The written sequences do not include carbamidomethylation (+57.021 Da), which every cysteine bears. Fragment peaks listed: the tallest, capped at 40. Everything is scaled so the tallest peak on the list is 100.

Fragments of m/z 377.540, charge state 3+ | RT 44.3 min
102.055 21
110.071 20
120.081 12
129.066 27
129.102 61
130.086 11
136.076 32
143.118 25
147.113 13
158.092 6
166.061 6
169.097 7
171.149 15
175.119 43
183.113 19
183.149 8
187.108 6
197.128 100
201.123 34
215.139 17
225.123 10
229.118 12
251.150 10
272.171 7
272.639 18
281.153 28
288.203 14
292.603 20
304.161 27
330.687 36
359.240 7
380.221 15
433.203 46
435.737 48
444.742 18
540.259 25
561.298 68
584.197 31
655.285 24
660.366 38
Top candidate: ELEVVKEER (prob. 0.50); EIEVVKEER (prob. 0.50)
I/L variants: identical fragment masses.
Measured neutral mass: 1129.598 Da
Ions assigned (best match): 561.30 y4; 435.74 y7-H2O^2; 433.20 y3; 175.12 y1; 660.37 y5; 330.69 y5^2; 201.12 internal-EV-CO; 281.15 y4^2; 304.16 y2; 102.06 a1; 272.64 y4-NH3^2; 444.74 y7^2; 215.14 a2; 380.22 y6^2; 229.12 internal-EV; 225.12 b2-H2O; 158.09 y1-NH3

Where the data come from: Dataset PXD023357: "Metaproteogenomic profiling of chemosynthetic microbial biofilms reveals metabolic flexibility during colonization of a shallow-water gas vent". Metaproteogenomic study of filamentous chemosynthetic microbial biofilms at a shallow-water CO2/H2S gas vent, comparing a young biofilm (grown 4 days on glass slides) with an established filament community on rocks. One sample of each stage was analysed by label-free metaproteomics, with metagenomes used for protein identification. Protease used: trypsin.